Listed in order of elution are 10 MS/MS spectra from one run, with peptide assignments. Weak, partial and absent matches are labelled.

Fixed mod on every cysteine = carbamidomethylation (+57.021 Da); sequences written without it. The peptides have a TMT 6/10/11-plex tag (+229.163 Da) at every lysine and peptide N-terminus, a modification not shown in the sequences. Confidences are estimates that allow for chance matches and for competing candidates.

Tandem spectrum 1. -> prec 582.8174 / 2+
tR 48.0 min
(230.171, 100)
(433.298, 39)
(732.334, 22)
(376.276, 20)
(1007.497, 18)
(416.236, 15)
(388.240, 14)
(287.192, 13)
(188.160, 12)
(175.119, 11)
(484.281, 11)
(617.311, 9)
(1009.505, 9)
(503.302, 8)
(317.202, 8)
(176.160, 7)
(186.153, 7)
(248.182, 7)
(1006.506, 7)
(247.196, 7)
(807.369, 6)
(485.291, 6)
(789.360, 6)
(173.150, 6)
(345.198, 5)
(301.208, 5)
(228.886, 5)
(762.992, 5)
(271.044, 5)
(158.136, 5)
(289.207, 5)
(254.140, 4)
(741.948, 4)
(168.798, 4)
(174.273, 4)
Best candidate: GESNDGK
Confidence: medium, 80%
Next best: other (very low, 20%)
Peaks accounted for:
(230.171, 100) whole tag
(433.298, 39) y2
(732.334, 22) b5
(376.276, 20) y1
(1007.497, 18) unassigned
(416.236, 15) b2
(388.240, 14) a2
(287.192, 13) b1
(188.160, 12) unassigned
(175.119, 11) unassigned
(484.281, 11) unassigned
(617.311, 9) b4
(1009.505, 9) unassigned
(503.302, 8) unassigned
(317.202, 8) unassigned
(176.160, 7) unassigned
(186.153, 7) unassigned
(248.182, 7) unassigned
(1006.506, 7) unassigned
(247.196, 7) unassigned
(807.369, 6) unassigned
(485.291, 6) unassigned
(789.360, 6) b6
(173.150, 6) unassigned
(345.198, 5) unassigned
(301.208, 5) unassigned
(228.886, 5) unassigned
(762.992, 5) unassigned
(271.044, 5) unassigned
(158.136, 5) unassigned
(289.207, 5) unassigned
(254.140, 4) unassigned
(741.948, 4) unassigned
(168.798, 4) unassigned
(174.273, 4) unassigned

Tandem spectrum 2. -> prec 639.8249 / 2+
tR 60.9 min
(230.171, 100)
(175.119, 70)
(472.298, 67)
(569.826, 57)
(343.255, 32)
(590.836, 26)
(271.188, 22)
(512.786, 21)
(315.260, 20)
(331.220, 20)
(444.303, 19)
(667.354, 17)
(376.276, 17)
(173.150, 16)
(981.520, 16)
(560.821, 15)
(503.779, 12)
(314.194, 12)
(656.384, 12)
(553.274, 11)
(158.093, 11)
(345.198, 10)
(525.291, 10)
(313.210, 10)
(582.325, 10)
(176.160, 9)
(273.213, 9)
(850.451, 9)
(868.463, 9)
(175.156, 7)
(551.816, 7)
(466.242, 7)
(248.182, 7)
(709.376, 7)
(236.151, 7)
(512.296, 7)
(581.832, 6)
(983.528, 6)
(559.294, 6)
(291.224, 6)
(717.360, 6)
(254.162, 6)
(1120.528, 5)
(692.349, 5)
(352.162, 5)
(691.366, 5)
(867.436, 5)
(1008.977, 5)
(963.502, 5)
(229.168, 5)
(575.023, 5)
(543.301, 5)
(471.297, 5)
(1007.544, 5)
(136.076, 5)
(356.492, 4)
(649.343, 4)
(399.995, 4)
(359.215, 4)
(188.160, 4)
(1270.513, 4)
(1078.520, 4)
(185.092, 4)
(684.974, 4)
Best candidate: none found

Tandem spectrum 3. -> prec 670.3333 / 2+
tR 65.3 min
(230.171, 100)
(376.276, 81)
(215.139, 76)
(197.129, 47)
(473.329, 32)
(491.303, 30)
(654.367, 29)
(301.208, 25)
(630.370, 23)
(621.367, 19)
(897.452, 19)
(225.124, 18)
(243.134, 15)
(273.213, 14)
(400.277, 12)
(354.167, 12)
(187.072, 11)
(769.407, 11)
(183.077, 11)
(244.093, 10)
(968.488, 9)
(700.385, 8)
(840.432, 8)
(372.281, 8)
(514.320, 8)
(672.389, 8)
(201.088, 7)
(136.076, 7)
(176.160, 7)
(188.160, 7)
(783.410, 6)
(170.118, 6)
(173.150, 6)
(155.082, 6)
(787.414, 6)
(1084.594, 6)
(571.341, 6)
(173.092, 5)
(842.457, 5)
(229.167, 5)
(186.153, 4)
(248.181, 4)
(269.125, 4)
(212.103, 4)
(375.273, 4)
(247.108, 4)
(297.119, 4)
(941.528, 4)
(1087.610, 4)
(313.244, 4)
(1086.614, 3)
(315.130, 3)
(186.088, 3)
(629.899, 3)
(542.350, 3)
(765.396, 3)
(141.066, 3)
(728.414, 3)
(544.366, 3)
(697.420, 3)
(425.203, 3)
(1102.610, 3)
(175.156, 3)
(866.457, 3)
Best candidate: no confident match

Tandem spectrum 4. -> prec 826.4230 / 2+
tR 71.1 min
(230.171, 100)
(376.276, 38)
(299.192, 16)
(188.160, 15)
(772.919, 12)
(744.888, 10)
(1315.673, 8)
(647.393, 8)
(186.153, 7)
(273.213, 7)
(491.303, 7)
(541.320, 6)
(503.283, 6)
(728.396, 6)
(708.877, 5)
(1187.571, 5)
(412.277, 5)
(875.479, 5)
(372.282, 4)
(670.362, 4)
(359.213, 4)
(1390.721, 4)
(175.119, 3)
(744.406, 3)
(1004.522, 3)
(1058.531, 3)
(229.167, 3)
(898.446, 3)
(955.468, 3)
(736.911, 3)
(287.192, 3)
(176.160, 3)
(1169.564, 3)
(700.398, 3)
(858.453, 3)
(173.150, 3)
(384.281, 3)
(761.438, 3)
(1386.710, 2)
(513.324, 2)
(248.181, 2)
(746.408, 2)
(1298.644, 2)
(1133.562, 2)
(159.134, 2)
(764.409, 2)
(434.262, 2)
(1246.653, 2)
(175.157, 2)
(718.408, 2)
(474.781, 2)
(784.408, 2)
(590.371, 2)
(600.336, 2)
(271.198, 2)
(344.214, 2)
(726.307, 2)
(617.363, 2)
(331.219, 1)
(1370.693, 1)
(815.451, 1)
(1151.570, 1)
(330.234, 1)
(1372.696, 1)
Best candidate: no confident match

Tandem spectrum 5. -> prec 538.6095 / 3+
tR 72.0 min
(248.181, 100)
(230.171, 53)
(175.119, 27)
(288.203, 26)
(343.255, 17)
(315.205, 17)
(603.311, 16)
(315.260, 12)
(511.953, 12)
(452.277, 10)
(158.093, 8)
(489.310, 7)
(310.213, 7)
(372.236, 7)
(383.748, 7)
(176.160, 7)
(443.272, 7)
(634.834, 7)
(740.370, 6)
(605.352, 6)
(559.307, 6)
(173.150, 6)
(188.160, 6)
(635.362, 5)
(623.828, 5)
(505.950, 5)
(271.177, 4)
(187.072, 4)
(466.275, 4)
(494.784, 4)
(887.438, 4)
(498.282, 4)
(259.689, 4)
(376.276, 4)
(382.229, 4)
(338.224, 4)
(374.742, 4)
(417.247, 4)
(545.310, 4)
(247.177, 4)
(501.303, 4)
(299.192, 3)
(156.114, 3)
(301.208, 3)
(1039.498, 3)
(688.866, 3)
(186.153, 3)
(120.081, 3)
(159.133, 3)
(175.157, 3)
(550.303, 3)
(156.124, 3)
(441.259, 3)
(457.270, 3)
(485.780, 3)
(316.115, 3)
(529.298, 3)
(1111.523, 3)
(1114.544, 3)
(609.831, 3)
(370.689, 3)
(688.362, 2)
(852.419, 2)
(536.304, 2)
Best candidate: no reliable match

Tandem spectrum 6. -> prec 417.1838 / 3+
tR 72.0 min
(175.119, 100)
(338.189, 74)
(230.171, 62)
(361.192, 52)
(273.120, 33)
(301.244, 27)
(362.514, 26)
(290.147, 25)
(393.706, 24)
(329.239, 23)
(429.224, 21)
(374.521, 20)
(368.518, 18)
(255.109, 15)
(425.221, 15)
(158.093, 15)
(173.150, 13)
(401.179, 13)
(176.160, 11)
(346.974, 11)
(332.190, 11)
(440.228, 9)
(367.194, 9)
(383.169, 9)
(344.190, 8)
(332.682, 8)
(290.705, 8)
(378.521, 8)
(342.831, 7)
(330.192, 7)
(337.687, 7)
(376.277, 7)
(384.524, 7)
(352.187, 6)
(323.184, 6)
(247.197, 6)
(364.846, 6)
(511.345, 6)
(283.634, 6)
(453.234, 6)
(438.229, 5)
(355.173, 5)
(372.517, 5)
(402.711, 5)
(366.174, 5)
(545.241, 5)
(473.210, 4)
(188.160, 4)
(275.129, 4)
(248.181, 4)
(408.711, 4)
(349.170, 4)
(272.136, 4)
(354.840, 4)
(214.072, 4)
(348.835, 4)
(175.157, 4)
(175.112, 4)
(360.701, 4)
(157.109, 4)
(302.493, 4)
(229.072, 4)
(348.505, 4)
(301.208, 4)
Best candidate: unknown

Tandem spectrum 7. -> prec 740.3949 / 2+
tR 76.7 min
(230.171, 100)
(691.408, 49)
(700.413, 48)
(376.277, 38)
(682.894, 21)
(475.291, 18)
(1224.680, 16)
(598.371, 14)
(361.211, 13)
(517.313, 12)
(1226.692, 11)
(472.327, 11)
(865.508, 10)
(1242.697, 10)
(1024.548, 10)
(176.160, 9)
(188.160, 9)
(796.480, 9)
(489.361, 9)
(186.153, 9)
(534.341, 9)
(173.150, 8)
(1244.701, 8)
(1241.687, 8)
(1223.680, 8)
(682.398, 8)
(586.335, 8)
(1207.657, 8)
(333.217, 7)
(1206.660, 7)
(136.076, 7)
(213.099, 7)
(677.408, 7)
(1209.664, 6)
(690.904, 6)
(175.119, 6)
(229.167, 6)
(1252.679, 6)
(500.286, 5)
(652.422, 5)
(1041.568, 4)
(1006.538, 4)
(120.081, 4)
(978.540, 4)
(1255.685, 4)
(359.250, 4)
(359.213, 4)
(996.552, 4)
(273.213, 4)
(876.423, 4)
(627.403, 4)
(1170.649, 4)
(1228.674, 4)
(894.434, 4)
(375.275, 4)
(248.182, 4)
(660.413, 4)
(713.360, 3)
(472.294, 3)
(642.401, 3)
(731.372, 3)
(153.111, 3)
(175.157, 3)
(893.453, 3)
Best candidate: MRS[Phospho]GSYIK
Confidence: medium, 70%
Next best: MRSGS[Phospho]YIK (very low, 5%); other (very low, 25%)
Peaks accounted for, taking the likeliest candidate:
(230.171, 100) whole tag
(691.408, 49) prec-H3PO4^2
(700.413, 48) unassigned
(376.277, 38) y1
(682.894, 21) unassigned
(475.291, 18) unassigned
(1224.680, 16) unassigned
(598.371, 14) unassigned
(361.211, 13) b1
(517.313, 12) b2
(1226.692, 11) unassigned
(472.327, 11) unassigned
(865.508, 10) y6-H3PO4
(1242.697, 10) unassigned
(1024.548, 10) unassigned
(176.160, 9) unassigned
(188.160, 9) unassigned
(796.480, 9) y5
(489.361, 9) y2
(186.153, 9) unassigned
(534.341, 9) unassigned
(173.150, 8) unassigned
(1244.701, 8) unassigned
(1241.687, 8) unassigned
(1223.680, 8) unassigned
(682.398, 8) unassigned
(586.335, 8) b3-H3PO4
(1207.657, 8) unassigned
(333.217, 7) a1
(1206.660, 7) unassigned
(136.076, 7) immonium Y
(213.099, 7) unassigned
(677.408, 7) unassigned
(1209.664, 6) unassigned
(690.904, 6) unassigned
(175.119, 6) unassigned
(229.167, 6) unassigned
(1252.679, 6) unassigned
(500.286, 5) b2-NH3
(652.422, 5) y3
(1041.568, 4) unassigned
(1006.538, 4) b7-H3PO4
(120.081, 4) unassigned
(978.540, 4) unassigned
(1255.685, 4) unassigned
(359.250, 4) y1-NH3
(359.213, 4) unassigned
(996.552, 4) unassigned
(273.213, 4) unassigned
(876.423, 4) unassigned
(627.403, 4) unassigned
(1170.649, 4) unassigned
(1228.674, 4) unassigned
(894.434, 4) unassigned
(375.275, 4) unassigned
(248.182, 4) unassigned
(660.413, 4) unassigned
(713.360, 3) unassigned
(472.294, 3) unassigned
(642.401, 3) unassigned
(731.372, 3) unassigned
(153.111, 3) unassigned
(175.157, 3) unassigned
(893.453, 3) b6-H3PO4

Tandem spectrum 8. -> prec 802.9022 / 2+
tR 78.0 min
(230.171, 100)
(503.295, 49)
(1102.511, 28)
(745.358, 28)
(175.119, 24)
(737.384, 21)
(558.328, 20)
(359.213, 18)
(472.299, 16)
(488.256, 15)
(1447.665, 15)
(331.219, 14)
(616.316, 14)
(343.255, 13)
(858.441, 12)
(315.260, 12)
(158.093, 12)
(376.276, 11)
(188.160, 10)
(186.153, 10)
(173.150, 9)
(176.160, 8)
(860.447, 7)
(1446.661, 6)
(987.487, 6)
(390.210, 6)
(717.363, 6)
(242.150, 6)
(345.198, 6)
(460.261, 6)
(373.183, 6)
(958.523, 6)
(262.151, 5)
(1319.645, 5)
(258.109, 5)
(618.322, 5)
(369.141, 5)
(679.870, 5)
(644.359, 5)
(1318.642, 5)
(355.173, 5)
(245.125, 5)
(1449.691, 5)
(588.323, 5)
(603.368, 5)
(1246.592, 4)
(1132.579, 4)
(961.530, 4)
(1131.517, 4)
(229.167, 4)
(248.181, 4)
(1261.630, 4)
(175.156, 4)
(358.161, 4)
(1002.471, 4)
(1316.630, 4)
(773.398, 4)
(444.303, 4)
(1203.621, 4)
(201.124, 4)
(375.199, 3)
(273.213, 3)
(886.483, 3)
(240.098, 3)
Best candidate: EEQELY[Phospho]QK
Confidence: medium, 70%
Next best: other (very low, 30%)
Peaks accounted for:
(230.171, 100) whole tag
(503.295, 49) unassigned
(1102.511, 28) unassigned
(745.358, 28) b4
(175.119, 24) unassigned
(737.384, 21) unassigned
(558.328, 20) unassigned
(359.213, 18) b1
(472.299, 16) unassigned
(488.256, 15) b2
(1447.665, 15) unassigned
(331.219, 14) a1
(616.316, 14) b3
(343.255, 13) unassigned
(858.441, 12) b5
(315.260, 12) unassigned
(158.093, 12) unassigned
(376.276, 11) y1
(188.160, 10) unassigned
(186.153, 10) unassigned
(173.150, 9) unassigned
(176.160, 8) unassigned
(860.447, 7) y4
(1446.661, 6) unassigned
(987.487, 6) unassigned
(390.210, 6) unassigned
(717.363, 6) a4
(242.150, 6) unassigned
(345.198, 6) unassigned
(460.261, 6) a2
(373.183, 6) unassigned
(958.523, 6) unassigned
(262.151, 5) unassigned
(1319.645, 5) unassigned
(258.109, 5) unassigned
(618.322, 5) unassigned
(369.141, 5) unassigned
(679.870, 5) unassigned
(644.359, 5) unassigned
(1318.642, 5) unassigned
(355.173, 5) unassigned
(245.125, 5) unassigned
(1449.691, 5) unassigned
(588.323, 5) a3
(603.368, 5) unassigned
(1246.592, 4) y7
(1132.579, 4) unassigned
(961.530, 4) unassigned
(1131.517, 4) unassigned
(229.167, 4) unassigned
(248.181, 4) unassigned
(1261.630, 4) unassigned
(175.156, 4) unassigned
(358.161, 4) unassigned
(1002.471, 4) unassigned
(1316.630, 4) unassigned
(773.398, 4) unassigned
(444.303, 4) unassigned
(1203.621, 4) unassigned
(201.124, 4) unassigned
(375.199, 3) unassigned
(273.213, 3) unassigned
(886.483, 3) unassigned
(240.098, 3) unassigned

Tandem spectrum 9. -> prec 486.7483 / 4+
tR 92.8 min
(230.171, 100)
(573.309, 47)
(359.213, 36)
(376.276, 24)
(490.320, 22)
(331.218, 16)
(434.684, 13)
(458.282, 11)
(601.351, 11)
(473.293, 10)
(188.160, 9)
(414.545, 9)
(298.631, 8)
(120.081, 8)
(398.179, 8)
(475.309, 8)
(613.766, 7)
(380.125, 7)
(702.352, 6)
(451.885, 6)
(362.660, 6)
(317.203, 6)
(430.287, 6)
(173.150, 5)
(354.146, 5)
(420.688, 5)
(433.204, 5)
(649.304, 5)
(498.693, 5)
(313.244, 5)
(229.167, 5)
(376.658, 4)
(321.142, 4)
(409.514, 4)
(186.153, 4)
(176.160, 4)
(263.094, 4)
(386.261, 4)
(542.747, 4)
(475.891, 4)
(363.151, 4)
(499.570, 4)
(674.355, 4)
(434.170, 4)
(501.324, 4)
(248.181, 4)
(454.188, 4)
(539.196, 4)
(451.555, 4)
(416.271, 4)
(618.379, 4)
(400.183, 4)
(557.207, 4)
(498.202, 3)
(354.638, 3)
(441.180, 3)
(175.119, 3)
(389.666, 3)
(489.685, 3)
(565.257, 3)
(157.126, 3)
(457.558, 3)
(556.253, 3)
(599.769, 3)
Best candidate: no reliable match

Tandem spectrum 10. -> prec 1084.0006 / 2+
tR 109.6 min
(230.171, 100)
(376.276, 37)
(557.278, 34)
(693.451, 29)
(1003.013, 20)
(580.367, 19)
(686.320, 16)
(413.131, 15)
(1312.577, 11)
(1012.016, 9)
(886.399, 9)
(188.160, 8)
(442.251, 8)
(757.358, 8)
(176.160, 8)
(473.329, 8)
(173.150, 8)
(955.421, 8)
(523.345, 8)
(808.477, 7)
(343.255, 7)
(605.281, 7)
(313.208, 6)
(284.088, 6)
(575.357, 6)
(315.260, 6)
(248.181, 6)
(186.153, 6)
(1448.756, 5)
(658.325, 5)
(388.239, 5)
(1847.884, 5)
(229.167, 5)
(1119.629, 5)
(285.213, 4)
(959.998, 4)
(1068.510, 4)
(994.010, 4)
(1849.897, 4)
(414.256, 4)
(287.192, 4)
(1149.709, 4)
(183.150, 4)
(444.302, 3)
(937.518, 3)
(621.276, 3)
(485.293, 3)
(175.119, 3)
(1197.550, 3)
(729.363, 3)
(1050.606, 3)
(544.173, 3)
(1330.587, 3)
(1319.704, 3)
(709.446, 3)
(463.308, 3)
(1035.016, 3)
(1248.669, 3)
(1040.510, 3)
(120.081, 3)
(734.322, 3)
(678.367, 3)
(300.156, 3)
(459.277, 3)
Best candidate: no confident match

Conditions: Species: Mus musculus. The study asks which phosphorylation sites in mouse cortical neurons depend on the kinase SLK. Cultured neurons were transduced with control or shRNA against Slk lentivirus (5 replicates each), TMT10plex-labelled, combined, phospho-enriched and fractionated, so each run holds all conditions mixed. Sample conditions: material: cultured cortical neurons; time: 14-15 days in vitro; medium: Basal Medium Eagle with B-27, FBS, glucose, L-glutamine; extract: phosphopeptide enrichment; mixed conditions: control vector (channels 126-128C) and Slk knockdown shRNA (channels 129N-131). Digestion: trypsin. The mass spectrometer used was Q Exactive, with HCD as the fragmentation method.